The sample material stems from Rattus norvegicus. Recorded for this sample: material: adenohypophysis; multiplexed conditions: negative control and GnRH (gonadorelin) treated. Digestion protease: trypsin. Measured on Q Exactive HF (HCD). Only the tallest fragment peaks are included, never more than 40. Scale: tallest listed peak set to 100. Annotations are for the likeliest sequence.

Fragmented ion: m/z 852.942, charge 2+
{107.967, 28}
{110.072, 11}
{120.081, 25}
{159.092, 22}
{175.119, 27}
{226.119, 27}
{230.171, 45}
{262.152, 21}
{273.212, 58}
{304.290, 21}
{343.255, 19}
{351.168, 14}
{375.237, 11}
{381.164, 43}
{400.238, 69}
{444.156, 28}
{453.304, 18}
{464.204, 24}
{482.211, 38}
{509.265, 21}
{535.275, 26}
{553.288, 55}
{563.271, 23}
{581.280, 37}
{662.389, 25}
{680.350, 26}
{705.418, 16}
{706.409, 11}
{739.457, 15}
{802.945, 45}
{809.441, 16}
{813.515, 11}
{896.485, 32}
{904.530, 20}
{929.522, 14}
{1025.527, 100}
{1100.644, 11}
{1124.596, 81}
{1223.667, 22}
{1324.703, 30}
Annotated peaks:
y(1) +R 175.12
y(2) +S 262.15
y(3) +L 375.24
y(6) +SSL 662.39
y(8) +SF 896.49
y(9) +E 1025.53
y(10) +V 1124.60
y(11) +V 1223.67
y(12) +T 1324.70
b(1) +[+229.1629]-C[+47.9847] 381.16
b(2) +T 482.21
b(3) +V 581.28
b(4) +V 680.35
b(2)-H2O 464.20
b(3)-H2O 563.27
a(3) 553.29
immonium F 120.08
intact tag 230.17
Putative IDs: {"[+229.1629]-C[+47.9847]TVVESFSSLLSR": "90%"}
Elemental formula: C69[13C]4H122N17[15N]O26S
Calculated mass: 1703.8603 Da
Share of listed intensity explained: 56%
Backbone bonds with an ion: 9 of 12
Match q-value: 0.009
Protein match: Tetratricopeptide repeat protein 39B (Ttc39b, D3ZC96)
Position in protein: 145-157
Protein's organism: Rattus norvegicus
Precursor neutral mass: 1703.869 Da
Order taken from the database: S6-F7, S8-L10